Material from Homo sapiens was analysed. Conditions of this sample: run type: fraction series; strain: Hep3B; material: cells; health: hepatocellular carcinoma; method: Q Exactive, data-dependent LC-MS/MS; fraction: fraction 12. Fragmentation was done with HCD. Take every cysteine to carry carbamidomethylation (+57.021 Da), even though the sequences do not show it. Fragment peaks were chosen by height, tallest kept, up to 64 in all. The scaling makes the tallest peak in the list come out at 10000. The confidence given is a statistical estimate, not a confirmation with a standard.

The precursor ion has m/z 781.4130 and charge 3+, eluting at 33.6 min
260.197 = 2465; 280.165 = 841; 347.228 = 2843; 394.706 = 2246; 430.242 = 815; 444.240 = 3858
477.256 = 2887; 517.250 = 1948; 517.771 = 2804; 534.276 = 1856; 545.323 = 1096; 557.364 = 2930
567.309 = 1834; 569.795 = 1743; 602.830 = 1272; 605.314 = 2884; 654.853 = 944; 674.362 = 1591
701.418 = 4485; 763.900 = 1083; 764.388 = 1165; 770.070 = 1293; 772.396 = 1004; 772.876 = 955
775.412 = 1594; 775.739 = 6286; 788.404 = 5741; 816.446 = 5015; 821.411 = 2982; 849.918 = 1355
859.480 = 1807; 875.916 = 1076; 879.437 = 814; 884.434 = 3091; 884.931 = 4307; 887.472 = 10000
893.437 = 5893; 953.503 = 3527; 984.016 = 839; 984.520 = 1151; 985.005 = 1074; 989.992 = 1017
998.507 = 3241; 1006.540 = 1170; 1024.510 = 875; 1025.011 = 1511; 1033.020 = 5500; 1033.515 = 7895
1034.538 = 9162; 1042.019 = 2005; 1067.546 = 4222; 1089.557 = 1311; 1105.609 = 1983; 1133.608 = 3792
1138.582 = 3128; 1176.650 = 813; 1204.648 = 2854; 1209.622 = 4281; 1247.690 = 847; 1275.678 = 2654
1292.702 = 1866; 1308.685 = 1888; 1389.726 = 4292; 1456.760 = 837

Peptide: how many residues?
Peptide length = 21 residues.

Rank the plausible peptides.
RFIQENVFVAANHN[+0.9840]GSPLSIK (0.99)

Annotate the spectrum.
260.197,y_2
347.228,y_3
394.706,b_6++
444.240,b_7++
477.256,y_9++
517.771,b_8++
534.276,y_10++
545.323,b_4
557.364,y_5
567.309,b_9++
569.795,y_11++
602.830,b_10++
605.314,y_12++
654.853,y_13++
674.362,b_5
701.418,y_7
763.900,b_13++
775.412,parent-H2O+++
775.739,parent-NH3+++
788.404,b_6
816.446,y_8
821.411,b_14++
849.918,b_15++
859.480,a_7
884.434,b_16-H2O++
884.931,b_16-NH3++
887.472,b_7
893.437,b_16++
953.503,y_9
989.992,b_18-NH3++
998.507,b_18++
1006.540,a_8
1033.020,b_19-H2O++
1033.515,b_19-NH3++
1034.538,b_8
1042.019,b_19++
1067.546,y_10
1089.557,b_20-H2O++
1105.609,a_9
1133.608,b_9
1138.582,y_11
1176.650,a_10
1204.648,b_10
1209.622,y_12
1247.690,a_11
1275.678,b_11
1308.685,y_13
1389.726,b_12